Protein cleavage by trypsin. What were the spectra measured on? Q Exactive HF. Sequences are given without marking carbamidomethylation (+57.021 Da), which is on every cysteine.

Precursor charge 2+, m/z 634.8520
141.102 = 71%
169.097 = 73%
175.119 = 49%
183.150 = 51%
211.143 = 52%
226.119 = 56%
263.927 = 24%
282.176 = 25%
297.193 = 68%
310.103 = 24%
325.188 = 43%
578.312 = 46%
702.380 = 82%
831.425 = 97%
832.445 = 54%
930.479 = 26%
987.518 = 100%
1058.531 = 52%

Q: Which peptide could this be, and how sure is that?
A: IPAGVETGQQIR (confidence 0.99)

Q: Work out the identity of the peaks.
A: 175.12 [y1]; 702.38 [y6]; 831.43 [y7]; 987.52 [y9]; 578.31 [y11 2+]; 211.14 [b2]; 282.18 [b3]; 183.15 [a2]; 141.10 [int(PA-CO)]; 169.10 [int(PA)]; 226.12 [int(PAG)]; 325.19 [int(PAGV)]